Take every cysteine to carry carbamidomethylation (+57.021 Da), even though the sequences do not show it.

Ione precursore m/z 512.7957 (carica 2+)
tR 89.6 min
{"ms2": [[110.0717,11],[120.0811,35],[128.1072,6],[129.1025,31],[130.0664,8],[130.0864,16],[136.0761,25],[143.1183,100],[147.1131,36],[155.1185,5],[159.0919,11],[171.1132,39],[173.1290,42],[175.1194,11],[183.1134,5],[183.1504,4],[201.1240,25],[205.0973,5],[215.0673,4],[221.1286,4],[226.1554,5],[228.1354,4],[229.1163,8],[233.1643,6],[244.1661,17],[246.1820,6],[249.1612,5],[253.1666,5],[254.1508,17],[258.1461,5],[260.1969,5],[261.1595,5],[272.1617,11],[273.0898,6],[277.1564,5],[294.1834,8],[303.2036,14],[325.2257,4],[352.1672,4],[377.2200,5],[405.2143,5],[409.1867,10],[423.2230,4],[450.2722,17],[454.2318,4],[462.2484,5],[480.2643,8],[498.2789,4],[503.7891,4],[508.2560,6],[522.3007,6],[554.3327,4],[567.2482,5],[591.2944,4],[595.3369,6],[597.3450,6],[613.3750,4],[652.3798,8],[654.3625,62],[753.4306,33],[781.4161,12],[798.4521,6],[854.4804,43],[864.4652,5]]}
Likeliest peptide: AVTVGFFGVK (prob. 99%)
PTMs: none | Chemical formula: C50H77N11O12 | Calculated monoisotopic mass: 1023.5753 Da | Precursor mass error: +1.5 ppm | Backbone bonds with an ion: 8 of 9 | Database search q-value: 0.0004 | From protein: D-2-hydroxyglutarate dehydrogenase, mitochondrial (A0A8R1WH46) | Neutral mass: 1023.577 Da | Order not shown by the fragments: A1-V2
Fragment matches: 147.1131 y1; 246.1820 y2; 303.2036 y3; 450.2722 y4; 597.3450 y5; 654.3625 y6; 753.4306 y7; 377.2200 y7(2+); 854.4804 y8; 171.1132 b2; 272.1617 b3; 129.1025 y1-H2O; 130.0864 y1-NH3; 254.1508 b3-H2O; 143.1183 a2; 244.1661 a3; 503.7891 p-H2O(2+); 173.1290 int VT-CO; 183.1134 int VT-H2O; 201.1240 int VT; 205.0973 int GF; 258.1461 int TVG; 352.1672 int GFF; 405.2143 int TVGF; 409.1867 int GFFG; 120.0811 Imm-F

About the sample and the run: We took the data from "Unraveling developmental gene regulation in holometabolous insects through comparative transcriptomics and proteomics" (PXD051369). The biological source of the sample is Bombyx mori. Experimental condition: material: whole animal; time: pupa, day 3 post-pupation; stage: pupa. Enzyme used for proteolysis: trypsin. Fragmentation was carried out by HCD, with Orbitrap Exploris 480 as the instrument.